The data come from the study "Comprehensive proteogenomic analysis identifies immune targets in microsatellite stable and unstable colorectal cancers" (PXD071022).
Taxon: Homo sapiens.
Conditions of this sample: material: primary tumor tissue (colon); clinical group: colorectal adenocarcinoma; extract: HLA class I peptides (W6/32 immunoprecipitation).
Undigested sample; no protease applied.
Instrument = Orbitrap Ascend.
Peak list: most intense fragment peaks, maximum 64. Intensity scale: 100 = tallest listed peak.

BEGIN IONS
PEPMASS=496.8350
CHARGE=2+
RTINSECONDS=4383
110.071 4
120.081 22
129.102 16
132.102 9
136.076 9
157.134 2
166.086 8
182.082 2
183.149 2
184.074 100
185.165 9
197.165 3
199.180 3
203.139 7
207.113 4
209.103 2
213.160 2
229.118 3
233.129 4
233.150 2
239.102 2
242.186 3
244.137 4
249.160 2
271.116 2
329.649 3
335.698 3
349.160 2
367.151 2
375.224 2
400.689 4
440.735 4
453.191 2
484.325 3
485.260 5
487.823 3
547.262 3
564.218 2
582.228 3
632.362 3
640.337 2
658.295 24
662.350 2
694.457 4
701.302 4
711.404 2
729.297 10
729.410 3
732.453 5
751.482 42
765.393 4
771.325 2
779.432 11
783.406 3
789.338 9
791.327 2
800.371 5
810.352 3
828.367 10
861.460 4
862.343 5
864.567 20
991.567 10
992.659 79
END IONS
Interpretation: KLGPLPRVL
Match confidence: almost certain
Could also be: none found
PTMs: none
Organism: Homo sapiens
Observed mass: 991.655 Da
Order taken from the database: P4-L5, P6-V8
Fragment annotation:
- 132.10: y1
- 213.16: y2-18
- 242.19: b2
- 484.33: y4
- 694.46: y6
- 751.48: y7
- 864.57: y8
- 992.66: parent